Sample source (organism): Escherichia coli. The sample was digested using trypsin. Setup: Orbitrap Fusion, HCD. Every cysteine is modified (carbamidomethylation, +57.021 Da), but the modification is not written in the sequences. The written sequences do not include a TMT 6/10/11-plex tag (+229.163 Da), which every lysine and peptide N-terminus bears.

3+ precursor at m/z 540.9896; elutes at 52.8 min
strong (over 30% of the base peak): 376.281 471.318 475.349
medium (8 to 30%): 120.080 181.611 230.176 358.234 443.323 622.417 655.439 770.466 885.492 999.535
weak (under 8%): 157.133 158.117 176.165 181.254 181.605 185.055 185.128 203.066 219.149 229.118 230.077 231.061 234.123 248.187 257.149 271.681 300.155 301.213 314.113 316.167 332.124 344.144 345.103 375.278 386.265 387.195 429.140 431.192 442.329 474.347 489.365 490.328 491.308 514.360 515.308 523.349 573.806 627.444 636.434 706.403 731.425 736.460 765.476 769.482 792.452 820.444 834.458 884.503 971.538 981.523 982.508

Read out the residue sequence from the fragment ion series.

The precursor has m/z 540.9896 and charge 3+, which gives a neutral mass of 1619.947 Da.

For the y series, read from the C-terminus and start from water plus a proton (19.018):
y1 376.281: +357.263 = K(+229.16)
y2 475.349: +99.068 = V
y3 622.417: +147.068 = F
y4 736.460: +114.043 = N
MH+ exceeds the last y ion by 884.49, corresponding to an unassigned stretch

b fragments, read from the N-terminus, starting with one proton (1.007):
b1 301.213: +300.206 = A with the terminal +229.16
b2 358.234: +57.021 = G
b3 471.318: +113.084 = L/I
b5 655.439: +184.121 = a mass that would fit A + L/I
b6 770.466: +115.027 = a gap consistent with D
b7 885.492: +115.026 = D
b8 999.535: +114.043 = N
Mass difference, last b ion to MH+ minus H2O: 603.41 = an unassigned stretch

Result: AGL[184.121][115.027]DNFVK, incomplete where a mass is shown. Leu and Ile weigh the same, so both are written L.

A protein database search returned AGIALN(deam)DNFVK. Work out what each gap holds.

184.121 = AL (calculated 184.121)
115.027 = N(deam) (calculated 115.027)
Calculated mass 1619.929 Da; observed 1619.947 Da.

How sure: 98%
Annotation:
imm(F)	120.080
int IA-CO	157.133
int IA	185.128
int N(deam)D-CO	203.066
int LN(deam)	229.118
int N(deam)D	231.061
b1	301.213
b2	358.234
y1	376.281
a3	443.323
b3	471.318
y2	475.349
y3	622.417
a5	627.444
b5	655.439
y4	736.460
b6	770.466
y5-NH3	834.458
b7	885.492
a8	971.538
b8-H2O	981.523
b8-NH3	982.508
b8	999.535